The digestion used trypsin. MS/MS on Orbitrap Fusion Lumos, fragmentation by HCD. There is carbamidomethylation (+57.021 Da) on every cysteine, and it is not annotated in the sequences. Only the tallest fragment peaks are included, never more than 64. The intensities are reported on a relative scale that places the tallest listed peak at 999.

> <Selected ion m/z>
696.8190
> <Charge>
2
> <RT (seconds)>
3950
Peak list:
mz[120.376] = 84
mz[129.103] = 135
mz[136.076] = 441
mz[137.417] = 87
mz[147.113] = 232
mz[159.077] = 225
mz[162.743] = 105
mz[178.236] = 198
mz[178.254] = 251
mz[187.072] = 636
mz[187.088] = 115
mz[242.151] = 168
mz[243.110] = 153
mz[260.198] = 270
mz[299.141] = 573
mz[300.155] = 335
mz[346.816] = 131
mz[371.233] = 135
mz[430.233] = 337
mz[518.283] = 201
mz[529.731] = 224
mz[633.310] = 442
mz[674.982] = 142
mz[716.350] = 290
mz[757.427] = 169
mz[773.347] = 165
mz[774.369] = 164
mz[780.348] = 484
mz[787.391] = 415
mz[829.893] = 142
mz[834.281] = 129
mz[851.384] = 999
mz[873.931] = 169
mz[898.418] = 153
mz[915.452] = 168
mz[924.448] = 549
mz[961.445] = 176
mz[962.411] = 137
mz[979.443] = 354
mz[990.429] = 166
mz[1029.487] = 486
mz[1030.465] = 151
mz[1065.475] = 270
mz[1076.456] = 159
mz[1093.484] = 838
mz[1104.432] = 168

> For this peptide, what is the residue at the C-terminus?
K, lysine.

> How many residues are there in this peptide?
Its length is 12 residues.

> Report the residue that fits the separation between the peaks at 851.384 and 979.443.
gap=128.059; residue=glutamine (Q); residue mass=128.059

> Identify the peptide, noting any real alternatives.
DALNQAM(+15.99)DEEIK
Confidence: very high

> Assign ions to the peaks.
147.113 y1; 260.198 y2; 518.283 y4; 633.310 y5; 780.348 y6; 851.384 y7; 979.443 y8; 1093.484 y9; 187.072 b2; 300.155 b3; 129.103 y1-18; 371.233 y3-18; 716.350 y6-64; 962.411 y8-17; 1029.487 y9-64; 1076.456 y9-17; 159.077 a2; 243.110 internal NQ

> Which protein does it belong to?
Pyruvate dehydrogenase E1 component subunit beta, mitochondrial (pdhb-1, O44451), residues 29 to 40.